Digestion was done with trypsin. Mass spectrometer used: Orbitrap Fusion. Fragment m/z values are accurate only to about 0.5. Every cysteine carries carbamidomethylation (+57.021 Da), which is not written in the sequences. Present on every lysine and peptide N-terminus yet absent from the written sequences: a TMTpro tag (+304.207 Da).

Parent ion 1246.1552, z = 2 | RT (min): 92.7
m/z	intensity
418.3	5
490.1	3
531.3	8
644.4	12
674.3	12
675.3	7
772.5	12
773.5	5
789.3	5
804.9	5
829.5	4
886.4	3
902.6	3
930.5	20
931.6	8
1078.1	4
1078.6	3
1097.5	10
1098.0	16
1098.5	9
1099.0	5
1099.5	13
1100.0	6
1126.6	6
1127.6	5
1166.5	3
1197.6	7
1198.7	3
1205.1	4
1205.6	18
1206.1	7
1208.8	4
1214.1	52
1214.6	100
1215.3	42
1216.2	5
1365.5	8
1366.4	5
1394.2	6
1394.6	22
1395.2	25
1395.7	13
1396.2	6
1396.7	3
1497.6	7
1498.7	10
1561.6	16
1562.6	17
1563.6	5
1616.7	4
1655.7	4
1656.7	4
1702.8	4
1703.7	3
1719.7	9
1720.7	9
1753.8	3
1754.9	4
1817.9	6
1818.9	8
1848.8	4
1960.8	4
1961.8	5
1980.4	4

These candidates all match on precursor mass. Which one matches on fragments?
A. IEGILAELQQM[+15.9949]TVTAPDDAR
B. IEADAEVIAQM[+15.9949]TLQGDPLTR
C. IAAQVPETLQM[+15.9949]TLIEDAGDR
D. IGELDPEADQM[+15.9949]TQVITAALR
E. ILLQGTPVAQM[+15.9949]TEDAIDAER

ILLQGTPVAQM[+15.9949]TEDAIDAER, candidate E.

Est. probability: 99%
Peak labels:
930.5  b6
1562.6  y14 M+1
1561.6  y14
772.5  b4
644.4  b3
674.3  y6
1720.7  y16 M+1
1719.7  y16
1818.9  b14 M+1
531.3  b2
931.6  b6 M+1
1365.5  y12
675.3  y6 M+1
1197.6  b9
1817.9  b14
1126.6  b8
1366.4  y12 M+1
789.3  y7
418.3  b1
1127.6  b8 M+1
1961.8  y18 M+1
773.5  b4 M+1
829.5  b5
1960.8  y18
902.6  a6
1198.7  b9 M+1
490.1  y4
1166.5  y10